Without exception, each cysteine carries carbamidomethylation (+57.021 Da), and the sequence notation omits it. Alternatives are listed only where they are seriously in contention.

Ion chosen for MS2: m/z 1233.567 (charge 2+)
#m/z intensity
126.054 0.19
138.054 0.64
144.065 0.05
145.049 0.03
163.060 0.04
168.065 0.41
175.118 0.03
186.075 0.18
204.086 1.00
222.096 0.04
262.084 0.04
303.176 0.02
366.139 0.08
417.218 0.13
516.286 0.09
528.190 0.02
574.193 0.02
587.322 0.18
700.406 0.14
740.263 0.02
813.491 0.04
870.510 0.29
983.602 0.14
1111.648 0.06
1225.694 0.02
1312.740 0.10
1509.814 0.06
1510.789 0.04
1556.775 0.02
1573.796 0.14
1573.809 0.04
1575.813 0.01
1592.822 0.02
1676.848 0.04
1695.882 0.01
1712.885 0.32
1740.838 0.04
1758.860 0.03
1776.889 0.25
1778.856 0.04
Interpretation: N(HexNAc2Hex3)M(ox)SNQLGLLAVNQR
P(correct): 90%
Chemical formula: C98H168N24O47S | Calculated mass: 2465.1214 Da | Explained intensity: 76% | Bond coverage: 12 of 13 | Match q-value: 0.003 | Species: Homo sapiens | Precursor neutral mass: 2465.119 Da
Peak assignments: 138.054 [HexNAc fragment], 144.065 [HexNAc fragment], 168.065 [HexNAc-2H2O], 175.118 [y1], 186.075 [HexNAc-H2O], 204.086 [HexNAc], 262.084 [b2], 303.176 [y2], 366.139 [HexHexNAc], 417.218 [y3], 516.286 [y4], 528.190 [Hex2HexNAc], 574.193 [b5-NH3], 587.322 [y5], 700.406 [y6], 813.491 [y7], 870.510 [y8], 983.602 [y9], 1111.648 [y10], 1225.694 [y11], 1573.809 [Y0], 1776.889 [Y1]

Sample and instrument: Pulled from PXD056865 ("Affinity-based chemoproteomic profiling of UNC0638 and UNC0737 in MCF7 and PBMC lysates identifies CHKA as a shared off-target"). The sample was prepared from Homo sapiens. The sample: strain: peripheral blood mononuclear cells; material: whole cell lysate; extract: affinity pull-down on immobilised UNC0965 (biotinylated UNC0638). Protease for the digest: trypsin. The spectra were recorded on Q Exactive. Charge deconvolution was applied to those fragments whose charge was readable.